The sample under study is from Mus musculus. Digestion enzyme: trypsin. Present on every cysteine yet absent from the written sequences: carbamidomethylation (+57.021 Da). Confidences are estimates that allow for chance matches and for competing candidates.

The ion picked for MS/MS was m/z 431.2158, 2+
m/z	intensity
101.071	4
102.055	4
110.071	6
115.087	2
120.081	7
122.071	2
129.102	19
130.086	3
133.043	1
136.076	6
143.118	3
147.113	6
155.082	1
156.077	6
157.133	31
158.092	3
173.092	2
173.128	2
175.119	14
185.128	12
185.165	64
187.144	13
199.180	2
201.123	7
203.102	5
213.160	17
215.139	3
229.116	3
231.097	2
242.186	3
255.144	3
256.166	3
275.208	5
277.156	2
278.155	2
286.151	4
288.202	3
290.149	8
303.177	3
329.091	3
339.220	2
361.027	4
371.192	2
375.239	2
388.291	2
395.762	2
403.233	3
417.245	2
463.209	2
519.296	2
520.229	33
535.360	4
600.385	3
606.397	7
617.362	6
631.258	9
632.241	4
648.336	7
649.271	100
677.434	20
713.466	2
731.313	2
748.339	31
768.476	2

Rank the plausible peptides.
1) IVEGCQR 0.99

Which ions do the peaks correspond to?
101.07	imm(Q)
102.06	imm(E)
133.04	imm(C(cam))
158.09	y_1-NH3
175.12	y_1
185.17	a_2
201.12	internal-VE-CO
213.16	b_2
229.12	internal-VE
286.15	y_2-NH3
303.18	y_2
463.21	y_3
520.23	y_4
631.26	y_5-H2O
632.24	y_5-NH3
649.27	y_5
731.31	y_6-NH3
748.34	y_6

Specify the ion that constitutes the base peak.
m/z 649.271 corresponds to y_5, i.e. the last 5 residues (EGCQR), charge 1+.

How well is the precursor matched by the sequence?
The computed m/z is 431.2160; the error is therefore -0.5 ppm.